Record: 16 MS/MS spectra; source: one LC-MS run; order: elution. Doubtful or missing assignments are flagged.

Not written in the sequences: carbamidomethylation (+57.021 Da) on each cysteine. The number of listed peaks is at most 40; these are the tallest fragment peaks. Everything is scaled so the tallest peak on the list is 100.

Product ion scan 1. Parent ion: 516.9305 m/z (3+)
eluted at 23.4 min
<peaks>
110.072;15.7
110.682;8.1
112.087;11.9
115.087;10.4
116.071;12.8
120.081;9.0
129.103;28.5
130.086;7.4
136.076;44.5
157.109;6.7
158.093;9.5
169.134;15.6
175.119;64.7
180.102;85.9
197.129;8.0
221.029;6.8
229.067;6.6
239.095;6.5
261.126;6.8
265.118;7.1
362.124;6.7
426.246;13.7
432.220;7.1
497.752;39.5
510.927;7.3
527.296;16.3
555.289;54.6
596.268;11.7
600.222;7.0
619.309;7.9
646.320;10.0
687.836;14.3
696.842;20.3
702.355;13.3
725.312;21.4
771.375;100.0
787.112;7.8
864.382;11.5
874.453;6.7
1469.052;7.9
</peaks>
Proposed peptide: RTPAEIREEYER
Estimated confidence: confident
Calculated mass: 1547.7692 Da | Backbone bonds with an ion: 7 of 11 | Precursor neutral mass: 1547.770 Da | Order not shown by the fragments: P3-A4, I6-R7, E9-E11
Fragment matches: 175.119 y1, 555.289 b5, 136.076 immonium Y, 497.752 y7++, 725.312 y5, 696.842 y11++, 527.296 a5, 687.836 b11++, 426.246 b4, 112.087 immonium R-NH3, 596.268 y4, 864.382 y6-NH3, 646.320 y10++, 158.093 y1-NH3, 510.927 p-H2O+++, 157.109 y1-H2O

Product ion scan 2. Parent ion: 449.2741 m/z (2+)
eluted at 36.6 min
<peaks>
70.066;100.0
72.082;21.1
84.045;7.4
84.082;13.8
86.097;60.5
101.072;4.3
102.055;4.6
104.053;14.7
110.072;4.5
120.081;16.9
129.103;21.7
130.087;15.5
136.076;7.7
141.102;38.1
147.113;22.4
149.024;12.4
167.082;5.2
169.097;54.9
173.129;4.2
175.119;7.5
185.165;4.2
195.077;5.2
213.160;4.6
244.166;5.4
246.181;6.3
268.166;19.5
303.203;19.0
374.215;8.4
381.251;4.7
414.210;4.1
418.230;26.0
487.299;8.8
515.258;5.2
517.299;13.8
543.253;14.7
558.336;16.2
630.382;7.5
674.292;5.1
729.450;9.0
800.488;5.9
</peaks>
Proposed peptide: APVLALEGK
Estimated confidence: tentative
Lower-ranked matches: AVPLALEGK [doubtful]
Two adjacent residues could be the other way round.
Precursor neutral mass: 896.534 Da
Fragment matches for the leading candidate: 70.066 immonium P, 86.097 immonium L/I, 169.097 b2, 141.102 a2, 147.113 y1, 129.103 y1-H2O, 72.082 immonium V, 268.166 b3, 130.087 y1-NH3, 84.082 immonium K-NH3, 517.299 y5, 729.450 y7, 630.382 y6, 84.045 immonium E-H2O, 381.251 b4, 102.055 immonium E, 213.160 int VL, 185.165 int VL-CO
Likely also present: REQEMIALQAR/3 at m/z 448.91, with 175.119 y1, 374.215 y3, 414.210 b3, 487.299 y4, 543.253 b4, 558.336 y5, 674.292 b5

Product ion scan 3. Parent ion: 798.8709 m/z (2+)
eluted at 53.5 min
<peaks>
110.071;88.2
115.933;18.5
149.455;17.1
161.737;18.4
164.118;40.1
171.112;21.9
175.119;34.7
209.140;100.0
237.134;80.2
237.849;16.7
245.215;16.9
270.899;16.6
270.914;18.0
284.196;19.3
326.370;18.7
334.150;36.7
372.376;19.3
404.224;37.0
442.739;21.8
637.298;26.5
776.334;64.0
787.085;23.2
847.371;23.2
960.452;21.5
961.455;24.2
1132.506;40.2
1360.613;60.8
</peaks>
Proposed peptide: HVDIGDLAPCDTQR
Estimated confidence: fairly confident
Calculated mass: 1595.7362 Da | Backbone bonds with an ion: 7 of 13 | Precursor neutral mass: 1595.727 Da | Order not shown by the fragments: H1-V2, D3-I4, G5-D6, P9-D11, T12-Q13
Fragment matches: 209.140 a2, 110.071 immonium H, 237.134 b2, 776.334 y6, 1360.613 y12, 1132.506 y10, 404.224 y3, 334.150 b3-H2O, 175.119 y1, 637.298 b6, 961.455 y8 iso1, 847.371 y7, 171.112 int IG, 960.452 y8

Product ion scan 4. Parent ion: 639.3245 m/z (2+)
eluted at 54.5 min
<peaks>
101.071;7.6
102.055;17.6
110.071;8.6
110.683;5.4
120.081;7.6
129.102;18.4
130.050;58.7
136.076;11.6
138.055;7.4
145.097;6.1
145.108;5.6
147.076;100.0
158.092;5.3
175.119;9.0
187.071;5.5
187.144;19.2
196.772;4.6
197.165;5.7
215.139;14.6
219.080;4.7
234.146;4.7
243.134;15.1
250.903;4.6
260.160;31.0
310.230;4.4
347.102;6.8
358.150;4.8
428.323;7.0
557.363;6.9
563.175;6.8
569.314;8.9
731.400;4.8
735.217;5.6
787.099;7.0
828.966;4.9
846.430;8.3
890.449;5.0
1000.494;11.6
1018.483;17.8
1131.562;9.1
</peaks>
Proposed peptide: KITITDCGELQ
Estimated confidence: fairly confident
Calculated mass: 1276.6333 Da | Backbone bonds with an ion: 3 of 10 | Precursor neutral mass: 1276.634 Da | Order not shown by the fragments: K1-T5, D6-E9
Fragment matches: 147.076 y1, 130.050 y1-NH3, 260.160 y2, 187.144 int IT-CO, 1018.483 b9, 102.055 immonium E, 243.134 y2-NH3, 215.139 int IT, 1131.562 b10, 101.071 immonium Q, 557.363 b5, 347.102 int CGE, 187.071 int GE

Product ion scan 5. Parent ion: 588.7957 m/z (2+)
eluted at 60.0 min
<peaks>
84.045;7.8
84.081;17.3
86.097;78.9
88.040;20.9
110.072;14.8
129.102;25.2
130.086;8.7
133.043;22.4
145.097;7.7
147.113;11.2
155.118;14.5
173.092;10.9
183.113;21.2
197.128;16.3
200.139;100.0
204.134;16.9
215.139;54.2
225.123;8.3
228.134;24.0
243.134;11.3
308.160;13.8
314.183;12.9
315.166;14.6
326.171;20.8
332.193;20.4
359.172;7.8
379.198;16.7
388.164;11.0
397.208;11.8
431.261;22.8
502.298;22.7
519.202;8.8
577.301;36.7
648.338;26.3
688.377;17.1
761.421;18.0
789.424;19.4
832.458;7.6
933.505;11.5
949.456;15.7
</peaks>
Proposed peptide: NLCTWAVQGK
Estimated confidence: confident
Calculated mass: 1175.5757 Da | Backbone bonds with an ion: 8 of 9 | Protein match: Zgc:162944 (zgc:162944, A0A8P4FWI3) | Precursor neutral mass: 1175.577 Da | Order not shown by the fragments: N1-L2
Fragment matches: 200.139 a2, 86.097 immonium L/I, 129.102 y1-H2O, 228.134 b2, 431.261 y4, 502.298 y5, 133.043 immonium C(cam), 332.193 y3, 789.424 y7, 84.081 immonium K-NH3, 688.377 y6, 204.134 y2, 949.456 y8, 315.166 y3-NH3, 314.183 y3-H2O, 147.113 y1, 388.164 b3, 519.202 int CTWA, 130.086 y1-NH3, 84.045 immonium Q-NH3, 359.172 int TWA
Likely also present: EITALAPTTMK/2 at m/z 588.32, with 243.134 b2, 379.198 y3, 577.301 y5, 648.338 y6, 761.421 y7, 832.458 y8, 933.505 y9

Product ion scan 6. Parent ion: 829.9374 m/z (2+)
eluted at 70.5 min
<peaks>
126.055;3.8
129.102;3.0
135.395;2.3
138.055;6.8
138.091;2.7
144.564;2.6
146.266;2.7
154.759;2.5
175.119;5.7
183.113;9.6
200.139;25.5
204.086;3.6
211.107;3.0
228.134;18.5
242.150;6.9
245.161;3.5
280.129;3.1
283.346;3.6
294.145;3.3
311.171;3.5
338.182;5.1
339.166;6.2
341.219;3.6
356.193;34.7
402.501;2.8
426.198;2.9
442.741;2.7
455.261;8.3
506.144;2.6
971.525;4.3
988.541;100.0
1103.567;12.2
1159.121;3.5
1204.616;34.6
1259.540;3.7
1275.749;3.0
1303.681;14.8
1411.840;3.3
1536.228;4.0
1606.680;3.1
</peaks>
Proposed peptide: NLQVTDPTTSTLNVR
Estimated confidence: fairly confident
Calculated mass: 1657.8635 Da | Backbone bonds with an ion: 6 of 14 | Protein match: Collagen alpha-1(XII) chain (COL12A1, A0A8C4ID54) | Precursor neutral mass: 1657.860 Da | Order not shown by the fragments: N1-L2, P7-V14
Fragment matches: 988.541 y9, 356.193 b3, 1204.616 y11, 200.139 a2, 228.134 b2, 1303.681 y12, 1103.567 y10, 455.261 b4, 242.150 int LQ, 339.166 b3-NH3, 175.119 y1, 338.182 b3-H2O, 341.219 int LQV, 211.107 b2-NH3

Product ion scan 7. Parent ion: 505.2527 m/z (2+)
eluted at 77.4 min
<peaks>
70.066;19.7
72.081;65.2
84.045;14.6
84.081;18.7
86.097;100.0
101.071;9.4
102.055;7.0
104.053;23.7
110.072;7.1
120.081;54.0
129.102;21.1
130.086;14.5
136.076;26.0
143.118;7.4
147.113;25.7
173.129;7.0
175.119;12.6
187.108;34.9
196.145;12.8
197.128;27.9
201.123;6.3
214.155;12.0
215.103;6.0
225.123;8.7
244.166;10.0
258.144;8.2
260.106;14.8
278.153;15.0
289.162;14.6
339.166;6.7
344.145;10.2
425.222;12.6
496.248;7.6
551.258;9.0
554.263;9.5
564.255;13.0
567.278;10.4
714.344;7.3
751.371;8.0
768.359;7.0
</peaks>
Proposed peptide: QLDVEFMK
Estimated confidence: confident
Calculated mass: 1008.4950 Da | Backbone bonds with an ion: 5 of 7 | Precursor neutral mass: 1008.491 Da | Order not shown by the fragments: Q1-L2, D3-V4
Fragment matches: 86.097 immonium L/I, 72.081 immonium V, 120.081 immonium F, 187.108 int DV-CO, 147.113 y1, 104.053 immonium M, 129.102 y1-H2O, 84.081 immonium K-NH3, 278.153 y2, 84.045 immonium E-H2O, 130.086 y1-NH3, 425.222 y3, 214.155 a2, 567.278 b5-H2O, 344.145 int DVE, 554.263 y4, 101.071 a1, 225.123 b2-NH3, 496.248 p-H2O++, 714.344 b6-H2O, 102.055 immonium E, 768.359 y6, 339.166 b3-H2O, 215.103 int DV

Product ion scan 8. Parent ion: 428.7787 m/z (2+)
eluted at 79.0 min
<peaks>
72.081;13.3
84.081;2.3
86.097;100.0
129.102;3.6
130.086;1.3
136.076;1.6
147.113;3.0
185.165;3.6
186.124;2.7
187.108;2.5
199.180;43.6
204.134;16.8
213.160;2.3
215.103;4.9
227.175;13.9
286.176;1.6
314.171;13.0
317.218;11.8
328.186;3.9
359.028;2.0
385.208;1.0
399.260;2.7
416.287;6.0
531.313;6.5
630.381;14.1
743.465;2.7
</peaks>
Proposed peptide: LLVDVIGK
Estimated confidence: confident
Calculated mass: 855.5430 Da | Backbone bonds with an ion: 7 of 7 | Protein match: 2-amino-3-carboxymuconate-6-semialdehyde decarboxylase (acmsd, A0A8C4F9M6) | Precursor neutral mass: 855.543 Da | Order not shown by the fragments: none
Fragment matches: 86.097 immonium L/I, 199.180 a2, 204.134 y2, 630.381 y6, 227.175 b2, 72.081 immonium V, 314.171 int VDV, 317.218 y3, 531.313 y5, 416.287 y4, 215.103 int VD, 328.186 int LVD, 129.102 y1-H2O, 185.165 int LV-CO, 147.113 y1, 743.465 y7, 186.124 y2-H2O, 399.260 y4-NH3, 187.108 y2-NH3, 213.160 int LV, 84.081 immonium K-NH3, 130.086 y1-NH3, 385.208 int DVIG

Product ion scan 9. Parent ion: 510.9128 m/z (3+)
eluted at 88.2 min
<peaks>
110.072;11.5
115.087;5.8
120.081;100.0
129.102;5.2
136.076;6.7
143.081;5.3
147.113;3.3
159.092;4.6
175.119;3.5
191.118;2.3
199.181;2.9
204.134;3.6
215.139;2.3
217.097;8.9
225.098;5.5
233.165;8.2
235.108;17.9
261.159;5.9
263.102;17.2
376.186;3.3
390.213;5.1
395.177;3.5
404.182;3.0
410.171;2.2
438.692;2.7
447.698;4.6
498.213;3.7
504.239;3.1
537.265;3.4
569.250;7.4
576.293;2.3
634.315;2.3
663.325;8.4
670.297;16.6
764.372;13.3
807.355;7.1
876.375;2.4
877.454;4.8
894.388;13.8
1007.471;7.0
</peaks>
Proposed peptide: FDFLLSHTAYCR as its M+1 isotope
Estimated confidence: fairly confident
Calculated mass: 1528.7133 Da | Backbone bonds with an ion: 9 of 11 | Precursor neutral mass: 1529.717 Da (M+1 peak) | Order not shown by the fragments: F1-D2, Y10-C11
Fragment matches: 120.081 immonium F, 235.108 a2, 263.102 b2, 670.297 y5, 894.388 y7, 110.072 immonium H, 233.165 int FL-CO, 569.250 y4, 807.355 y6, 1007.471 y8, 136.076 immonium Y, 261.159 int FL, 225.098 int SH, 447.698 y7++, 498.213 y3, 395.177 y6-H2O++, 175.119 y1, 376.186 int DFL, 504.239 y8++, 404.182 y6++, 438.692 y7-H2O++, 876.375 y7-H2O, 634.315 y10++, 410.171 b3
Likely also present: AAITSWWGK/2 at m/z 510.27, with 143.081 b2, 147.113 y1, 204.134 y2, 390.213 y3, 576.293 y4, 663.325 y5, 764.372 y6, 877.454 y7

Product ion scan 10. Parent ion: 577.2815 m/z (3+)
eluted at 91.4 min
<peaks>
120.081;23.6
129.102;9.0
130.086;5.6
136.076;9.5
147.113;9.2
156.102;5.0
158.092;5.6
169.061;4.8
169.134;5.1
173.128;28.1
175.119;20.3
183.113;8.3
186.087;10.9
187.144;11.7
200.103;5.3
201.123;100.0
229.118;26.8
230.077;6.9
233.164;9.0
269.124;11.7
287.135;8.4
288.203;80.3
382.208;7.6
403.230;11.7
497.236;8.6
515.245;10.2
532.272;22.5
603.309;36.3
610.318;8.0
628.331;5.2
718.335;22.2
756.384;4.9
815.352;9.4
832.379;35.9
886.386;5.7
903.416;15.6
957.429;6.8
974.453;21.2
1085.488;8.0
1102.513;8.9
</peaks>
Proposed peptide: DLGQTIQAANDAEDLR
Estimated confidence: confident
Calculated mass: 1728.8279 Da | Backbone bonds with an ion: 12 of 15 | Protein match: F-BAR domain-containing protein (pacsin3, A0A8C4HG94) | Precursor neutral mass: 1728.823 Da | Order not shown by the fragments: D1-L2, G3-T5
Fragment matches: 201.123 a2, 288.203 y2, 603.309 y5, 832.379 y7, 229.118 b2, 532.272 y4, 718.335 y6, 974.453 y9, 175.119 y1, 903.416 y8, 269.124 int GQT-H2O, 403.230 y3, 186.087 int GQ, 515.245 b5, 815.352 y7-NH3, 1102.513 y10, 497.236 b5-H2O, 287.135 int GQT, 610.318 b6-H2O, 1085.488 y10-NH3, 230.077 int ND, 957.429 y9-NH3, 886.386 y8-NH3, 158.092 y1-NH3, 200.103 int QA, 628.331 b6, 756.384 b7

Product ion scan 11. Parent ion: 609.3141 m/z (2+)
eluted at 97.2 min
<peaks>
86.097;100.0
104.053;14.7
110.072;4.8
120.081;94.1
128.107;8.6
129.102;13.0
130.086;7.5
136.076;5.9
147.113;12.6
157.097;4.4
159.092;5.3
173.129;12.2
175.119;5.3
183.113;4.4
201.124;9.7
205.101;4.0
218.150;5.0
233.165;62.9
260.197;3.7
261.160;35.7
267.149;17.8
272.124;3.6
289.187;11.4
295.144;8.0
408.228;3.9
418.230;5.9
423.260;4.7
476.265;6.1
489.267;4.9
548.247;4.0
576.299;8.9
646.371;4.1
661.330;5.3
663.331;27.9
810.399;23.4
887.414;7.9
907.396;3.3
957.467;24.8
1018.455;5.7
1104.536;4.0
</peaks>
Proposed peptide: IFFFSSAEAAK
Estimated confidence: confident
Calculated mass: 1216.6128 Da | Backbone bonds with an ion: 10 of 10 | Protein match: AB hydrolase-1 domain-containing protein (ephx2, A0A8C4DTQ7) | Precursor neutral mass: 1216.614 Da | Order not shown by the fragments: none
Fragment matches: 86.097 immonium L/I, 120.081 immonium F, 233.165 a2, 261.160 b2, 663.331 y7, 957.467 y9, 810.399 y8, 267.149 int FF-CO, 129.102 y1-H2O, 147.113 y1, 289.187 y3, 201.124 y2-NH3, 576.299 y6, 295.144 int FF, 130.086 y1-NH3, 418.230 y4, 218.150 y2, 489.267 y5, 1104.536 y10, 408.228 b3, 272.124 int AEA

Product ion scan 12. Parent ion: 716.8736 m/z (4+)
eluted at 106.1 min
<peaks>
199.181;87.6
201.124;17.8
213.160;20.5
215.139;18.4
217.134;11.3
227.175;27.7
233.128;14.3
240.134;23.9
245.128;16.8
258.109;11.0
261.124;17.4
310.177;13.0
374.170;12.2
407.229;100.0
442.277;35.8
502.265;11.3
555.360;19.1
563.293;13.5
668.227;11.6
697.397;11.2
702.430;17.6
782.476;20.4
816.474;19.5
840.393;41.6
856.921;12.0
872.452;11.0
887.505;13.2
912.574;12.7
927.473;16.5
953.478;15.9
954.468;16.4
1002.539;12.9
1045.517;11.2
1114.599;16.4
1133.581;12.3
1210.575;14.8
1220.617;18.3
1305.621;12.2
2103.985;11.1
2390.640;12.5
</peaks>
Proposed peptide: LLANLKEIEEPFEKEQIGSSAMPYK
Estimated confidence: fairly confident
Calculated mass: 2863.4677 Da | Backbone bonds with an ion: 7 of 24 | Protein match: Adenylosuccinate lyase (adsl, A0A8P4KE20) | Precursor neutral mass: 2863.465 Da | Order not shown by the fragments: A3-E7, I8-K14, E15-Q16, G18-M22, Y24-K25
Fragment matches: 407.229 y3, 199.181 a2, 840.393 y8, 227.175 b2, 782.476 b7, 1220.617 b22-H2O++, 261.124 y4-NH3++, 245.128 int PF, 953.478 y9, 1210.575 y11, 310.177 y2, 374.170 int EPF, 217.134 int PF-CO, 502.265 int PFEK, 258.109 int EQ

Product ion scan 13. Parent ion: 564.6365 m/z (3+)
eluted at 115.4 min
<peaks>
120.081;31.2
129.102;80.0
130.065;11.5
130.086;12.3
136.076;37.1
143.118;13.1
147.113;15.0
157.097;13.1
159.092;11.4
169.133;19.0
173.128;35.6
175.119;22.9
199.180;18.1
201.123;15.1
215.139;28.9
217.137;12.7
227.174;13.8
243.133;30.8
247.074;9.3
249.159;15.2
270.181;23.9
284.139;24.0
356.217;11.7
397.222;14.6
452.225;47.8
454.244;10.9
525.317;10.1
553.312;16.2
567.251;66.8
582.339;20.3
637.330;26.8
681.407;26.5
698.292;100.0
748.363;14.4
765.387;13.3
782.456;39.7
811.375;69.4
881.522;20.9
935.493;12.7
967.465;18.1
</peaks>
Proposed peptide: SIKPWLGVLMDNYR
Estimated confidence: confident
Calculated mass: 1690.8865 Da | Backbone bonds with an ion: 8 of 13 | Protein match: Probable serine carboxypeptidase CPVL (cpvl, A0A8C4H7A3) | Precursor neutral mass: 1690.888 Da | Order not shown by the fragments: S1-I2, K3-L6, N12-Y13
Fragment matches: 698.292 y5, 129.102 int GV-CO, 811.375 y6, 567.251 y4, 452.225 y3, 782.456 b7, 136.076 immonium Y, 173.128 a2, 284.139 int PW, 270.181 int LGV, 175.119 y1, 881.522 b8, 967.465 y8, 553.312 int PWLGV, 201.123 b2, 397.222 int PWL, 157.097 int GV, 159.092 immonium W, 454.244 int PWLG, 525.317 int IKPW, 247.074 int MD

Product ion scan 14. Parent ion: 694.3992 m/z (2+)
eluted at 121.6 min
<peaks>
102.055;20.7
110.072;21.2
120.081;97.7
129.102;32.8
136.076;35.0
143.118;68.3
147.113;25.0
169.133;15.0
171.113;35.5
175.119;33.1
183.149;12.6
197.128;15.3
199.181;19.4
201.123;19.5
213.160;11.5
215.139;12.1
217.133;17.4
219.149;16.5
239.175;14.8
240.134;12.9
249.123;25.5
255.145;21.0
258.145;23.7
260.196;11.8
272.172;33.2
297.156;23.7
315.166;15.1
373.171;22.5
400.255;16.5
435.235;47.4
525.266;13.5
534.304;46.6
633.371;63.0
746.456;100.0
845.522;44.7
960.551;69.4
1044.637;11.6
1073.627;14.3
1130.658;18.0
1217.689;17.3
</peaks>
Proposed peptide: GLSGLDVLVVYPR
Estimated confidence: confident
Calculated mass: 1386.7871 Da | Backbone bonds with an ion: 11 of 12 | Protein match: Threonine synthase-like 2 (thnsl2, A0A8P4KDX4) | Precursor neutral mass: 1386.784 Da | Order not shown by the fragments: G1-L2
Fragment matches: 746.456 y6, 960.551 y8, 143.118 a2, 633.371 y5, 435.235 y3, 534.304 y4, 845.522 y7, 171.113 b2, 136.076 immonium Y, 272.172 y2, 175.119 y1, 297.156 b4-H2O, 258.145 b3, 373.171 int SGLD, 255.145 y2-NH3, 201.123 int LS, 1130.658 y10, 1217.689 y11, 315.166 b4, 1073.627 y9, 525.266 b6-H2O, 240.134 b3-H2O, 213.160 int VL

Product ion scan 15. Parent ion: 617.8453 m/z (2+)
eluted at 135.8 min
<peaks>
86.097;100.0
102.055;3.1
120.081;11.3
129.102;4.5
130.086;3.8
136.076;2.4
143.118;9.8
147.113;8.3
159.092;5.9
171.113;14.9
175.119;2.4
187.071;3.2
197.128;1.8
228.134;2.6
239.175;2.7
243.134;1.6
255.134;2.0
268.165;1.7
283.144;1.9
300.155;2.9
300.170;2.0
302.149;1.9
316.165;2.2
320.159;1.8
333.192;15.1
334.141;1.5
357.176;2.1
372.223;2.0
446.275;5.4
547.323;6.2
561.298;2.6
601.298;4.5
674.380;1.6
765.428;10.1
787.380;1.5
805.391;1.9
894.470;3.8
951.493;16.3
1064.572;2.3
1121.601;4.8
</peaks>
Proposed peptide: LGLGEFATLWK
Estimated confidence: confident
Calculated mass: 1233.6758 Da | Backbone bonds with an ion: 9 of 10 | Precursor neutral mass: 1233.676 Da | Order not shown by the fragments: F6-A7
Fragment matches: 86.097 immonium L/I, 951.493 y8, 333.192 y2, 171.113 b2, 120.081 immonium F, 765.428 y6, 143.118 a2, 147.113 y1, 547.323 y4, 159.092 immonium W, 446.275 y3, 1121.601 y10, 129.102 y1-H2O, 130.086 y1-NH3, 894.470 y7, 187.071 int GE, 102.055 immonium E, 300.155 int LGE, 228.134 int GLG, 561.298 y10++, 1064.572 y9, 316.165 y2-NH3, 357.176 int GLGE, 300.170 int LW, 302.149 int FAT-H2O, 320.159 int FAT, 334.141 int GEF

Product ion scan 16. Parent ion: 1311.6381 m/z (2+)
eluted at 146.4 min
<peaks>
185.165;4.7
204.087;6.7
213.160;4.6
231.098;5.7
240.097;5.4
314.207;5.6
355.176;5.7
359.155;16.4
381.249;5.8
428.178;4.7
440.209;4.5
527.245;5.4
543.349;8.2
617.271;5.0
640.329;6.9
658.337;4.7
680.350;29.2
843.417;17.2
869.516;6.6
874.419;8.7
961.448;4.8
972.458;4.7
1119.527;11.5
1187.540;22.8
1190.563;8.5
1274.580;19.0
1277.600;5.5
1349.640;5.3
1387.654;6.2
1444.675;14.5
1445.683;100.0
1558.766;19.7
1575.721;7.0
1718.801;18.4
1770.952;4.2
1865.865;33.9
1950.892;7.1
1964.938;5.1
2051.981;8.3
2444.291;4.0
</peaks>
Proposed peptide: LVTEQSVFCLPASAFEYPNFFR
Estimated confidence: confident
Calculated mass: 2621.2624 Da | Backbone bonds with an ion: 14 of 21 | Protein match: Tyrosine aminotransferase (tat, A0A8P4GPP5) | Precursor neutral mass: 2621.262 Da | Order not shown by the fragments: L1-V2, E4-Q5, P11-A12, P18-R22
Fragment matches: 1445.683 y12, 1865.865 y15, 680.350 y5, 1558.766 y13, 1718.801 y14, 843.417 y6, 359.155 int TEQ, 1119.527 y8, 1190.563 y9, 2051.981 y17, 640.329 b6-H2O, 231.098 int TE, 314.207 b3, 1277.600 y10, 1964.938 y16, 185.165 a2, 658.337 b6, 972.458 y7, 213.160 b2

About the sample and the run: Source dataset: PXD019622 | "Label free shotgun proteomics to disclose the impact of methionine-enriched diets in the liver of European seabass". In terms of species, the sample is from Dicentrarchus labrax. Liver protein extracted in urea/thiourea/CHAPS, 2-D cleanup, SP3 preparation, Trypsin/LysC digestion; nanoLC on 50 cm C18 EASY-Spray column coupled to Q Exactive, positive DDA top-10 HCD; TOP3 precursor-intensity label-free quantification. Sample details: material: liver; time: 85 days of feeding. Proteins were subjected to digestion with trypsin. Spectra were acquired on Q Exactive.